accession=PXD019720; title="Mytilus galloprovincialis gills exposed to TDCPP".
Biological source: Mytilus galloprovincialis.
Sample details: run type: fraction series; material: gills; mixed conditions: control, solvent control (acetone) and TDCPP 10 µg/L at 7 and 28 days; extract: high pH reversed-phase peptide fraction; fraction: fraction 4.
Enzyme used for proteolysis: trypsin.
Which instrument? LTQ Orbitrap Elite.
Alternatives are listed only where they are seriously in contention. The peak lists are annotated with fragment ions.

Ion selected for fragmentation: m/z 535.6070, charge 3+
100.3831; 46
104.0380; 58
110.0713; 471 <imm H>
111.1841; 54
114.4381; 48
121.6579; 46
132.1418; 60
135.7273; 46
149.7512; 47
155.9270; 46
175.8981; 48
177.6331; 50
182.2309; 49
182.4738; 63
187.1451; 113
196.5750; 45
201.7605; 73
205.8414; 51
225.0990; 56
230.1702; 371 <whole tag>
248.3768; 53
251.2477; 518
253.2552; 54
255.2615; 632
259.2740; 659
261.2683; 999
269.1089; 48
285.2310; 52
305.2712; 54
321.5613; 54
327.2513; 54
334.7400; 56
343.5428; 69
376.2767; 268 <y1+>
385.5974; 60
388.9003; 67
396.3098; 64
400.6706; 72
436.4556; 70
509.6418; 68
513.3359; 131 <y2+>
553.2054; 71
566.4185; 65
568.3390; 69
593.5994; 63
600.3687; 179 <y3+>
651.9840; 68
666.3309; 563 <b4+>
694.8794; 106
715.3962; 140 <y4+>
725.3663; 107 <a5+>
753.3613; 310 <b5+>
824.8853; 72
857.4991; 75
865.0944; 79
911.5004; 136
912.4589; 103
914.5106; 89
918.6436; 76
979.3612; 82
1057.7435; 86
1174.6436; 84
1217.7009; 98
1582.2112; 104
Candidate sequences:
#1 [TMT6plex]-TYGDSHDSHK[TMT6plex] | 0.99
Elemental formula: C63[13C]8H107N17[15N]2O23
Mass error: -0.3 ppm
Matched intensity: 29%
Bond coverage: 6 of 9
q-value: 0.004
Observed mass: 1603.799 Da
Order not shown by the fragments: T1-D4